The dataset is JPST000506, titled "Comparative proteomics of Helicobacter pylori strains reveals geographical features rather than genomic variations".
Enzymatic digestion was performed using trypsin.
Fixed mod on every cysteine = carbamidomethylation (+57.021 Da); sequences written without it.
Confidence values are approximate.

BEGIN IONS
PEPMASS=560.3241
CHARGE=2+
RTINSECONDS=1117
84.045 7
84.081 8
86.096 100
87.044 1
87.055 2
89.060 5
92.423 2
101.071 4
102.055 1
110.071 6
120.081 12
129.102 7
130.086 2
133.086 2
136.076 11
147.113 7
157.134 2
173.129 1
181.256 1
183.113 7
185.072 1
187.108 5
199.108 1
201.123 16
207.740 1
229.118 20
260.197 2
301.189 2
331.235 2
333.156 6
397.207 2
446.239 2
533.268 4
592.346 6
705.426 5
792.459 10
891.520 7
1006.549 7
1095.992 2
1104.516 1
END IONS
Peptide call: IDVSLFNAIK
Probability: 0.99
Modifications: none
Molecular formula: C52H86N12O15
Mass error: +0.1 ppm
Matched intensity: 78%
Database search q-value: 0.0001
Neutral mass: 1118.634 Da
Order not fixed by the main ion series: F6-N7
Peak assignments: imm(K-NH3) 84.081 | imm(L/I) 86.096 | imm(N) 87.055 | imm(F) 120.081 | y1-H2O+ 129.102 | y1-NH3+ 130.086 | y1+ 147.113 | internal VS 187.108 | a2+ 201.123 | b2+ 229.118 | y2+ 260.197 | y3+ 331.235 | internal FNA 333.156 | b4-H2O+ 397.207 | internal LFNA 446.239 | y5+ 592.346 | y6+ 705.426 | y7+ 792.459 | y8+ 891.520 | y9+ 1006.549